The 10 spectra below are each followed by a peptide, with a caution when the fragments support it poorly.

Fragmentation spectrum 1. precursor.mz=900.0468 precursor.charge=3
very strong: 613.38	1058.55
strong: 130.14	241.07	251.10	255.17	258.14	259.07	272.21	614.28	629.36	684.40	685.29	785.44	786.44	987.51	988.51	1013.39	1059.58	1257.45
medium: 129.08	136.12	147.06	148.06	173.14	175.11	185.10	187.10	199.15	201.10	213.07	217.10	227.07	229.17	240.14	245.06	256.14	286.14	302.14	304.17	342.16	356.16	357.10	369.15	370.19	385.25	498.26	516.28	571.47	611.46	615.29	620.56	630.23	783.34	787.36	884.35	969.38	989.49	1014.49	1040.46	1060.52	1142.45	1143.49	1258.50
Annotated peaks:
175.11,y1
241.07,b2-H3PO4
255.17,y2-NH3
272.21,y2
369.15,b3-H3PO4
385.25,y3
498.26,y4-H2O or b4-H3PO4
516.28,y4
613.38,y5
614.28,y5 iso1
629.36,b10-H3PO4^2+
684.40,y6
783.34,b6-H3PO4
785.44,y7
786.44,y7 iso1
884.35,b7-H3PO4
987.51,y9
988.51,y9 iso1
1013.39,b8-H3PO4
1014.49,b8-H3PO4 iso1
1058.55,y10
1059.58,y10 iso1
1142.45,b9-H3PO4
1143.49,b9-H3PO4 iso1
1257.45,b10-H3PO4
1258.50,b10-H3PO4 iso1
What it could be:
1) (+42.01)-S(+79.97)EQERETEEDEGVASDTAPMLPR	85%
2) (+42.01)-SEQERET(+79.97)EEDEGVASDTAPMLPR	10%
Positional isomers that this scan does not fully resolve.
Intensity explained: 56%
Observed mass: 2697.119 Da
Residues the ladder does not order: S1-V13, S15-D16

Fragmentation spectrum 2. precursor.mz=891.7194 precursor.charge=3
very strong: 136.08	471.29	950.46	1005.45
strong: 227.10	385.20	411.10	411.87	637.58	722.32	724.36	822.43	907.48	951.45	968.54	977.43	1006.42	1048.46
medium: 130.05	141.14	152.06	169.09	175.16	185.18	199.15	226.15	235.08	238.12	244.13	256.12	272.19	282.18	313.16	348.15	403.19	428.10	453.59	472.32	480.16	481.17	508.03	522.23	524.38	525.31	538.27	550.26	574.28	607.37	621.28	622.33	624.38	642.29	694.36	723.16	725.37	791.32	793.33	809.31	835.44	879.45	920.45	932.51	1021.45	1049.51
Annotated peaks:
175.16,y1
226.15,b2-H2O
227.10,b2-NH3
244.13,b2
313.16,b3-H3PO4
411.10,b3
471.29,y5
472.32,y5 iso1
538.27,b11-H3PO4^2+
607.37,b5
621.28,y6-NH3
624.38,b6-H3PO4
694.36,a6
722.32,b6
723.16,b6 iso1
724.36,y8-H3PO4
791.32,b7-H2O
809.31,b7
822.43,y8
907.48,b9-H3PO4
950.46,y10-H3PO4
951.45,y9
977.43,a9
1005.45,b9
1006.42,b9 iso1
1021.45,y11-H3PO4
1048.46,y10
1049.51,y10 iso1
What it could be:
1) SRS(+79.97)PVDSPVPASM(+15.99)FAPEPSS(+79.97)PGAAR	85%
2) SRS(+79.97)PVDSPVPASM(+15.99)FAPEPS(+79.97)SPGAAR	10%
Positional isomers that this scan does not fully resolve.
Intensity explained: 55%
Observed mass: 2672.136 Da
Residues the ladder does not order: S1-R2, P4-V5, P8-V9, P10-A15, P18-S20, P21-A24

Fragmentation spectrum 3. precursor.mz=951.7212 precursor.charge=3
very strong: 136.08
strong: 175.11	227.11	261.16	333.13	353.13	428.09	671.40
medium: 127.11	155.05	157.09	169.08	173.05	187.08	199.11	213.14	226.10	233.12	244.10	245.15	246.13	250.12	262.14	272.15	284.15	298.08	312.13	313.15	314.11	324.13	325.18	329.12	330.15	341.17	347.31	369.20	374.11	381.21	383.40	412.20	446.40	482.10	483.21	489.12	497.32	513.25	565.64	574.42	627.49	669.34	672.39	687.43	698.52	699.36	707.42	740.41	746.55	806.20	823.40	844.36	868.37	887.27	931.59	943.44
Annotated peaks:
127.11,a2
136.08,Imm-Y
155.05,b2
157.09,y1-H2O
175.11,y1
246.13,y2
333.13,y3
353.13,a4
381.21,b4
446.40,y4
574.42,y5
671.40,y6
672.39,y6 iso1
740.41,y7-H3PO4
868.37,b9-H3PO4
What it could be:
1) GPPEGSET(+79.97)MPYIDESPTM(+15.99)S(+79.97)PQLSAR	60%
2) GPPEGSETM(+15.99)PYIDES(+79.97)PTMS(+79.97)PQLSAR	10%
3) GPPEGSET(+79.97)M(+15.99)PYIDESPTMS(+79.97)PQLSAR	5%
4) GPPEGS(+79.97)ETM(+15.99)PYIDESPTMS(+79.97)PQLSAR	5%
Positional isomers that this scan does not fully resolve.
Observed mass: 2852.142 Da

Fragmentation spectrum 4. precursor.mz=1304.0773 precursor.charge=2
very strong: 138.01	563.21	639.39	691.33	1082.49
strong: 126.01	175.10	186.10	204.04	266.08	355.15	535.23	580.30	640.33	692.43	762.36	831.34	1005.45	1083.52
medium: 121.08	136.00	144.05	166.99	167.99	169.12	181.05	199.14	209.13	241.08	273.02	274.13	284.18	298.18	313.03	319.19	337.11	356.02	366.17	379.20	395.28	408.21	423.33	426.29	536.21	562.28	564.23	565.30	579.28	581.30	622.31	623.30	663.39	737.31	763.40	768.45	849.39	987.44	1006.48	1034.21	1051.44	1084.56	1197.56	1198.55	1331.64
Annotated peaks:
136.00,Imm-Y
175.10,y1
266.08,b3-H2O
284.18,b3
337.11,b4-H2O
355.15,b4
356.02,b4 iso1
379.20,y3
408.21,b5-H2O
426.29,b5
535.23,a6
563.21,b6
564.23,b6 iso1
622.31,y5-NH3
623.30,y5-NH3 iso1
639.39,y5
640.33,y5 iso1
663.39,a7
691.33,b7
692.43,b7 iso1
762.36,b8
763.40,b8 iso1
768.45,y6
831.34,b9-H2O
849.39,b9
1005.45,b11-H3PO4
1006.48,b11-H3PO4 iso1
1082.49,y10
1083.52,y10 iso1
1197.56,y11
1198.55,y11 iso1
What it could be:
1) (-18.01)-ETAAAHQASSS(+79.97)PPIDAATAEPYGFR	45%
2) (-18.01)-ETAAAHQASS(+79.97)SPPIDAATAEPYGFR	35%
3) (-18.01)-ETAAAHQAS(+79.97)SSPPIDAATAEPYGFR	20%
Positional isomers that this scan does not fully resolve.
Observed mass: 2606.140 Da

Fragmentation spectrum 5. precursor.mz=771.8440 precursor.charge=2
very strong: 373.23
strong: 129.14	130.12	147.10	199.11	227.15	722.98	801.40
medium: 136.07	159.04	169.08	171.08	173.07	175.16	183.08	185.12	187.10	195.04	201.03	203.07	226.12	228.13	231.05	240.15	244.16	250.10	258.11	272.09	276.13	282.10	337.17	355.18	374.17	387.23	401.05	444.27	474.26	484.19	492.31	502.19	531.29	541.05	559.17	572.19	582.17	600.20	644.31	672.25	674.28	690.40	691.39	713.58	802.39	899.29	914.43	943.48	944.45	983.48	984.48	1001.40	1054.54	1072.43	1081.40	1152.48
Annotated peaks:
129.14,y1-H2O
147.10,y1
171.08,a2
199.11,b2
258.11,y2-H2O
276.13,y2
355.18,y3-H2O
373.23,y3
374.17,y3 iso1
387.23,y7^2+
444.27,y4
502.19,b5-H3PO4
531.29,y5
559.17,b6-H3PO4
572.19,a5
582.17,b5-H2O
600.20,b5
644.31,y6
672.25,b7-H3PO4
722.98,p-H3PO4^2+
801.40,b8-H3PO4
802.39,b8-H3PO4 iso1
899.29,b8
914.43,b9-H3PO4
943.48,y9
944.45,y9 iso1
1001.40,b10-H3PO4
1072.43,b11-H3PO4
1081.40,b10-H2O
1152.48,b11-H2O
What it could be:
1) (-18.01)-ESPS(+79.97)HGLELSAPEK	85%
2) (-18.01)-ES(+79.97)PSHGLELSAPEK	15%
Positional isomers that this scan does not fully resolve.
Intensity explained: 58%
Observed mass: 1541.673 Da
Residues the ladder does not order: E1-S2, P3-H5, G6-L7

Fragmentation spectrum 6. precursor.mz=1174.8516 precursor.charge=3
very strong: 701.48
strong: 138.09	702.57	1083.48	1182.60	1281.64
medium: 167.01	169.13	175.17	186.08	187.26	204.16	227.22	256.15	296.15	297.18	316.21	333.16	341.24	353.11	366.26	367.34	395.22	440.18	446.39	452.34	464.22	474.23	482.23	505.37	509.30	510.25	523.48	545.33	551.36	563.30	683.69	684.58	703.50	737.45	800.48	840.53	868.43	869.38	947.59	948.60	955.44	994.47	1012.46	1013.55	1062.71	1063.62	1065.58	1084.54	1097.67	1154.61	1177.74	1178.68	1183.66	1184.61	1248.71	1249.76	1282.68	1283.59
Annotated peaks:
175.17,y1
316.21,y3-NH3
333.16,y3
341.24,b3-H2O
446.39,y4
474.23,b4
545.33,b5
701.48,y7
702.57,y7 iso1
800.48,y8
840.53,y17^2+
868.43,b8
947.59,y9
955.44,b9
994.47,b10-H2O
1012.46,b10
1013.55,b10 iso1
1062.71,y10
1065.58,b11-H2O
1083.48,b11
1084.54,b11 iso1
1154.61,a12
1177.74,y11
1178.68,y11 iso1
1182.60,b12
1183.66,b12 iso1
1248.71,y12
1249.76,y12 iso1
1281.64,b13
1282.68,b13 iso1
What it could be:
1) (+42.01)-MNADAEGHSGAVVPAQS(+79.97)PEGSSAADDFVPSALGTR at M+2	65%
2) (+42.01)-MNADAEGHSGAVVPAQSPEGS(+79.97)SAADDFVPSALGTR at M+2	20%
3) (+42.01)-MNADAEGHSGAVVPAQSPEGSS(+79.97)AADDFVPSALGTR at M+2	15%
Positional isomers that this scan does not fully resolve.
Observed mass: 3521.533 Da (M+2 peak)

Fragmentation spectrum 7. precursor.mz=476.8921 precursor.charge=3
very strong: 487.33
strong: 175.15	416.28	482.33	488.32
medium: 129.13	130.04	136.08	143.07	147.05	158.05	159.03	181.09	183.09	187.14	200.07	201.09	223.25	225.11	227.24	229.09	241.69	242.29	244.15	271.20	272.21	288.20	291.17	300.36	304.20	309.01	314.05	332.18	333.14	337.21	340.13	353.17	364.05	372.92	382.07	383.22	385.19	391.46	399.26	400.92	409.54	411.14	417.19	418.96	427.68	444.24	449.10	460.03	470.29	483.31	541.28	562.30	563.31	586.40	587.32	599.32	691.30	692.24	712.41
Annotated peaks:
175.15,y1
271.20,y2-NH3
288.20,y2
314.05,a2
372.92,b6-H3PO4^2+
399.26,y3-NH3
416.28,y3
444.24,p-H3PO4^3+
470.29,y4-NH3
487.33,y4
488.32,y4 iso1
586.40,y5
587.32,y5 iso1
What it could be:
1) C(+57.02)T(+79.97)VC(+57.02)AK(+42.01)VAQLR at M+1	55%
2) (+42.01)-C(+57.02)T(+79.97)VC(+57.02)AKVAQLR at M+1	40%
Positional isomers that this scan does not fully resolve.
Observed mass: 1427.654 Da (M+1 peak)

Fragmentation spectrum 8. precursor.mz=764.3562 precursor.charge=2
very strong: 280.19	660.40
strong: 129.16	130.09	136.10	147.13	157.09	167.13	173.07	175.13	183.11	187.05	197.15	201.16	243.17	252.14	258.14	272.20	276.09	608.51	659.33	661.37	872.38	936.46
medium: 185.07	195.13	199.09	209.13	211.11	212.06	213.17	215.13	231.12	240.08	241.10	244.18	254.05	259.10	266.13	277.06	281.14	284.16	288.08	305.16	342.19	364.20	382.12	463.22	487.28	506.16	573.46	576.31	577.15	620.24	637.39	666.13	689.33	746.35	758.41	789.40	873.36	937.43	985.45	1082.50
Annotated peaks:
129.16,y1-H2O
147.13,y1
187.05,a2
197.15,b2-H2O
215.13,b2
276.09,y2
284.16,b3-H3PO4
364.20,b3-H2O
382.12,b3
608.51,y11-H3PO4^2+
660.40,y6
661.37,y6 iso1
789.40,y7
936.46,y8
937.43,y8 iso1
What it could be:
1) ITS(+79.97)PLM(+15.99)EPSSIEK	95%
Intensity explained: 29%
Observed mass: 1526.698 Da
Residues the ladder does not order: I1-T2, P4-L5, P8-I11

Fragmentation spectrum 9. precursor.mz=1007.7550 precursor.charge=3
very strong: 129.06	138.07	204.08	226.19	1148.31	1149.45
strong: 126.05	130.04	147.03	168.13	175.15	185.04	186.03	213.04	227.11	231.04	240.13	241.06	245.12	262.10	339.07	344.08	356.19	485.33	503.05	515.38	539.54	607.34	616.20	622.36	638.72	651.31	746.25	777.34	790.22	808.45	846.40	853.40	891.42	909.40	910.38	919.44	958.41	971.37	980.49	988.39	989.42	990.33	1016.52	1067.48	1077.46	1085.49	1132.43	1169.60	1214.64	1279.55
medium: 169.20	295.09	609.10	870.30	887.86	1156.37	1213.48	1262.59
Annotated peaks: none made
What it could be: no peptide assigned
Observed mass: 3020.243 Da

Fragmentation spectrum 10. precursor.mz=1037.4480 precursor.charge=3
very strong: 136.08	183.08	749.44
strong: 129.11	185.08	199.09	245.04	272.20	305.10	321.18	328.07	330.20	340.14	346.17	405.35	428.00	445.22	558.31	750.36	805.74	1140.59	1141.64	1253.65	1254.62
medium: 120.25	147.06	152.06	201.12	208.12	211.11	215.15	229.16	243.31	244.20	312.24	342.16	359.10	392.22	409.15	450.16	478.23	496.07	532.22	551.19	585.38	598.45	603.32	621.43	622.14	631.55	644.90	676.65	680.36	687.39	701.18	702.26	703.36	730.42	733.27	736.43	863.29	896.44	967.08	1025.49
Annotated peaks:
129.11,y1-H2O
147.06,y1
201.12,y2-NH3
305.10,y3
551.19,y5
603.32,b5-H2O
749.44,y7
750.36,y7 iso1
896.44,y8
1025.49,y9
1140.59,y10
1141.64,y10 iso1
1253.65,y11
1254.62,y11 iso1
What it could be:
1) M(+15.99)KESET(+79.97)FSDSS(+79.97)PIEIIDEFPTFVSAK	20%
2) M(+15.99)KES(+79.97)ETFSDSS(+79.97)PIEIIDEFPTFVSAK	15%
3) M(+15.99)KESETFS(+79.97)DSS(+79.97)PIEIIDEFPTFVSAK	15%
4) M(+15.99)KESETFSDS(+79.97)S(+79.97)PIEIIDEFPTFVSAK	10%
Positional isomers that this scan does not fully resolve.
Observed mass: 3109.322 Da

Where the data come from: This one is from Mus musculus. Recorded on Orbitrap Fusion Lumos. Fragment masses are of low resolution, good to about 0.5 m/z.